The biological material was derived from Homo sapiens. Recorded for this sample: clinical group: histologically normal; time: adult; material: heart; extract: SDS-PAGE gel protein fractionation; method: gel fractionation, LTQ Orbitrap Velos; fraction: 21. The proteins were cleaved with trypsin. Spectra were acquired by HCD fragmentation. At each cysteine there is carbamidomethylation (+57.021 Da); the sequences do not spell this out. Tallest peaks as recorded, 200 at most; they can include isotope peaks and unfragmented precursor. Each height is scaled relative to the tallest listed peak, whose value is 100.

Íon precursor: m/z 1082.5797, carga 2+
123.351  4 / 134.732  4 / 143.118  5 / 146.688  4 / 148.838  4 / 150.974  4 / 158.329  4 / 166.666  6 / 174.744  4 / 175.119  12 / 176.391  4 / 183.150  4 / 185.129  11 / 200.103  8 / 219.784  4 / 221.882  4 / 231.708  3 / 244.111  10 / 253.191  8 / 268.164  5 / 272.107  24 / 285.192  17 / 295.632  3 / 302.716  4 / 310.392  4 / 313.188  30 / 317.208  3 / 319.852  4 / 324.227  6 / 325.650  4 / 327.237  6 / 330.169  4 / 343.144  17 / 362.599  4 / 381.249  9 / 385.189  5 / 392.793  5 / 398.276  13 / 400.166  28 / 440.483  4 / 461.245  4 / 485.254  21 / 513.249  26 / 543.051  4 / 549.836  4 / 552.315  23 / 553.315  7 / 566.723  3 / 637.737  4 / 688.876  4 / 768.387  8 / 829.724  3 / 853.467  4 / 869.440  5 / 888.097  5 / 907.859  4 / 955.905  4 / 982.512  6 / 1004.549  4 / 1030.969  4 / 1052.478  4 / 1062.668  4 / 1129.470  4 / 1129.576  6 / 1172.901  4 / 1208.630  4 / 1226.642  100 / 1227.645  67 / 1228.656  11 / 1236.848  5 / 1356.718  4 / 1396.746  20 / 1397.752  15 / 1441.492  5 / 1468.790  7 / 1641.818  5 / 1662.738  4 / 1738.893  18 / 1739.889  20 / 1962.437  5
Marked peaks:
- y1 +R, 175.119
- y4 +LTY, 552.315
- y6 +TD, 768.387
- y7 +T, 869.440
- y8 +L, 982.512
- y9 +F, 1129.576
- y10 +P, 1226.642
- y19(2+), 1004.549
- b14, 1396.746
- y10-18, 1208.630
- int. AAG, 200.103
- int. GLP, 268.164
- int. AAGL, 313.188
- int. TDL, 330.169
- y4 isotope, 553.315
- y10 isotope, 1227.645
- y10 2nd isotope, 1228.656
- b14 isotope, 1397.752
Putative IDs:
1. [+43.0058]-IAAGLPMAGIPFLTTDLTYR: 90%
Chemical formula: C99H158N24O28S
Precursor error: +2.3 ppm
Source protein: Transmembrane protein 126A (TMEM126A, Q9H061)
Residues: 65-84
Observed mass: 2163.145 Da
Order not fixed by the main ion series: A2-I10, T15-D16, L17-Y19